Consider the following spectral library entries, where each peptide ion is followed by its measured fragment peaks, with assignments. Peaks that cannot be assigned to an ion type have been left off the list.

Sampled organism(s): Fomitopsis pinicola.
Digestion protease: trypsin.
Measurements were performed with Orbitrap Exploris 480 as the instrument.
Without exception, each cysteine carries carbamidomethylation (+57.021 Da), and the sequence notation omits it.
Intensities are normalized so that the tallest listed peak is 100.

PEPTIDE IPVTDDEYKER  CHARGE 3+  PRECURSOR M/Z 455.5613
136.076	79	Imm-Y
175.119	39	y1
298.169	16	y4²⁺
417.869	64	y10³⁺
420.197	25	y6²⁺
432.257	24	y3
477.712	24	y7²⁺
528.234	100	y8²⁺
577.768	39	y9²⁺
595.320	32	y4
626.301	27	y10²⁺
839.384	29	y6
954.412	30	y7
1055.466	94	y8
Estimated confidence: 0.98

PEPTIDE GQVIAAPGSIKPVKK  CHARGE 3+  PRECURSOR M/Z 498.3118
129.102	100	y1-H2O
130.086	4	y1-NH3
147.112	13	y1
169.061	29	b2-NH3
186.087	76	b2
240.135	5	int. AAP
275.208	4	y2
284.197	13	int. VIA
285.156	13	b3
355.194	5	int. PGSI
468.303	7	y9-H2O²⁺
471.330	8	y4
477.312	47	y9²⁺
483.289	7	int. PGSIK
512.829	20	y10²⁺
548.347	9	y11²⁺
799.548	5	y7
856.550	6	y8
953.620	30	y9
1024.650	6	y10
1095.684	7	y11
Estimated confidence: 0.99